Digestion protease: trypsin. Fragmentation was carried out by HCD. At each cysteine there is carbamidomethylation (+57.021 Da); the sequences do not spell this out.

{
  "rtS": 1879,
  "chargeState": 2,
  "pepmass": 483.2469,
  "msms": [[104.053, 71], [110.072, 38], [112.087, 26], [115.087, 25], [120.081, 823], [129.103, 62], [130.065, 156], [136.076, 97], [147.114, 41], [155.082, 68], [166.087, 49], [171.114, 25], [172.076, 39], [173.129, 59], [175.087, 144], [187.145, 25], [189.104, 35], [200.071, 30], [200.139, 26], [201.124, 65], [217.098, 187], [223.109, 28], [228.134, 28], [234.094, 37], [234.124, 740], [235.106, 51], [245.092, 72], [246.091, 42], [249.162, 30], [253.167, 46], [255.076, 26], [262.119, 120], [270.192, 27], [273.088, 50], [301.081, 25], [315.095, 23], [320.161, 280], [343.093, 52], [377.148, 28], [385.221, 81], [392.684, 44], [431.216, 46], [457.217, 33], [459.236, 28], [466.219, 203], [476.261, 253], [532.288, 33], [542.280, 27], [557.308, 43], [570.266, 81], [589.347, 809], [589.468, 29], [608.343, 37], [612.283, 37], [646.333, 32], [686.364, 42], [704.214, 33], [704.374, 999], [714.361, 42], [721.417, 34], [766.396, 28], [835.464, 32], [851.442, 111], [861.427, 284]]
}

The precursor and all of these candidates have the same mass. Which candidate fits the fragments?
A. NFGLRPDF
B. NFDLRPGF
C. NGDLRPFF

NFDLRPGF, listed as B.

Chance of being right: 0.99
Peak identities: 112.09 is imm(R-NH3); 120.08 is imm(F); 155.08 is int PG; 166.09 is y1; 223.11 is y2; 234.12 is a2; 245.09 is b2-NH3; 262.12 is b2; 270.19 is int LR; 320.16 is y3; 377.15 is b3; 385.22 is int DLR; 459.24 is y4-NH3; 476.26 is y4; 532.29 is int FDLR; 589.35 is y5; 646.33 is b5; 686.36 is y6-H2O; 704.37 is y6; 851.44 is y7